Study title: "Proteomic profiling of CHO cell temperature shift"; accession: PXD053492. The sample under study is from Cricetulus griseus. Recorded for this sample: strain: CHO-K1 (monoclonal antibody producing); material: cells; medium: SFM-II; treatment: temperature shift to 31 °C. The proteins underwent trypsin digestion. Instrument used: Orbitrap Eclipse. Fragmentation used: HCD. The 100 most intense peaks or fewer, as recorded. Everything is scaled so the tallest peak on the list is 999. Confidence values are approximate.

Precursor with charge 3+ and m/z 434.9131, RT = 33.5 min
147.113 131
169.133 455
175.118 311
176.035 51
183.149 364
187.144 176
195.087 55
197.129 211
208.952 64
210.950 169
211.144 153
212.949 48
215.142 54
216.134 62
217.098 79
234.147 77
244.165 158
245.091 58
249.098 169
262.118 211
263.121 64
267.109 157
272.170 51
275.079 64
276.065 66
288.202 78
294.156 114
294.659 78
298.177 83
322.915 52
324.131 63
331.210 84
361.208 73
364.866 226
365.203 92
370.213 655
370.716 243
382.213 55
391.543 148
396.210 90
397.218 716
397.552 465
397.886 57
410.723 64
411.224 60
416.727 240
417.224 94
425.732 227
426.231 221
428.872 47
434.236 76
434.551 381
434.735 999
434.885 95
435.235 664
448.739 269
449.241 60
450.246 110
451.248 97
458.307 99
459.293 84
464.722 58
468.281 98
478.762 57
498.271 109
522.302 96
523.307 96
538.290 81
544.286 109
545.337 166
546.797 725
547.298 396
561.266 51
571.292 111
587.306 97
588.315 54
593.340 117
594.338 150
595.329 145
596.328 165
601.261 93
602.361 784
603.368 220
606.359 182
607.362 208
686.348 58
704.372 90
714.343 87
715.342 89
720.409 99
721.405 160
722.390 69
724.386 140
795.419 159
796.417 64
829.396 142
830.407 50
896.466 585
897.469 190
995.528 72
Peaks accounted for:
546.797	y10^2+
397.218	y11^3+
896.466	y8
397.552	y11^3+ 13C
547.298	y10^2+ 13C
183.149	a2
175.118	y1
448.739	y8^2+
364.866	y10^3+
897.469	y8 13C
596.328	y5
795.419	y7
211.144	b2
595.329	y11^2+
724.386	y6
294.156	HGV internal
498.271	y9^2+
365.203	y10^3+ 13C
331.210	y3
298.177	PVT internal
538.290	y10-NH3^2+
995.528	y9
796.417	y7 13C
449.241	y8^2+ 13C
397.886	y11^3+ 13C2
Match: LPPVTAQQHGVR - 0.99
Modified residues: none
Formula: C57H95N19O16
Cleavages seen: 9 of 11
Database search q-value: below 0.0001
Residues the ladder does not order: Q8-H9, G10-V11